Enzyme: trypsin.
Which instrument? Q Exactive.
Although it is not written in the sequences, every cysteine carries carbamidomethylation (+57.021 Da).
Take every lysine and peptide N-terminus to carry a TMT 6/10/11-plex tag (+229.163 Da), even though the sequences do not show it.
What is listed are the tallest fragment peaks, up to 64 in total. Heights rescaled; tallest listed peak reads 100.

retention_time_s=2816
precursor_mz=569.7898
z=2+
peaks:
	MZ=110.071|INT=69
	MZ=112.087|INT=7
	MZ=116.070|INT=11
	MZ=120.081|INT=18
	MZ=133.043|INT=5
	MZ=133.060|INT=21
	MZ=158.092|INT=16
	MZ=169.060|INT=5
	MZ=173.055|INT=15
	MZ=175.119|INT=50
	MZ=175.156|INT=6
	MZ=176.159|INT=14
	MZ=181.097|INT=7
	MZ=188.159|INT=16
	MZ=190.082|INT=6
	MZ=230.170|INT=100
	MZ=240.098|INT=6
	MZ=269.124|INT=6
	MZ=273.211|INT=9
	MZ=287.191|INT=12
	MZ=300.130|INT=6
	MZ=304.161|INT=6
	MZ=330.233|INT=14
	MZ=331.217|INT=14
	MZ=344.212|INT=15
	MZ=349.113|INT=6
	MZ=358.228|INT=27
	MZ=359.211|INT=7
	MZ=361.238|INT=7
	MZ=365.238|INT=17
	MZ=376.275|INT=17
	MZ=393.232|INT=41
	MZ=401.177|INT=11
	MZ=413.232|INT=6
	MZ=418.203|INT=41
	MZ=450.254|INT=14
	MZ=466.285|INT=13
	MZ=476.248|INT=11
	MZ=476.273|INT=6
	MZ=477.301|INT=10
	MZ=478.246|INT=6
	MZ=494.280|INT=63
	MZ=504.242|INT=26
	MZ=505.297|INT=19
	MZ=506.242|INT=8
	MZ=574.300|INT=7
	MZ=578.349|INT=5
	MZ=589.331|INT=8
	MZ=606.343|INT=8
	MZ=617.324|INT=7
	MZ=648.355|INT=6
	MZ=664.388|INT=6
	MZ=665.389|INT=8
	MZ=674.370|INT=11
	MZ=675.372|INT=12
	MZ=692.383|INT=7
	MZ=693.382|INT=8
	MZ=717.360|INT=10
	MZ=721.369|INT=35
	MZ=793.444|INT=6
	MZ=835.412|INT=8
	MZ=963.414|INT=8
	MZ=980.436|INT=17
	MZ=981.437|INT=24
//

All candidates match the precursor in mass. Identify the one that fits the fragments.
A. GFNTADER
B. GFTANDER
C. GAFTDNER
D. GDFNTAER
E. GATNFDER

The peptide is GAFTDNER (C).

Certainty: 0.99
Identified fragments: 175.119 y1+, 304.161 y2+, 418.203 y3+, 287.191 b1+, 358.228 b2+, 505.297 b3+, 606.343 b4+, 721.369 b5+, 835.412 b6+, 158.092 y1-NH3+, 401.177 y3-NH3+, 330.233 a2+, 477.301 a3+, 578.349 a4+, 112.087 imm(R-NH3), 120.081 imm(F), 230.170 intact tag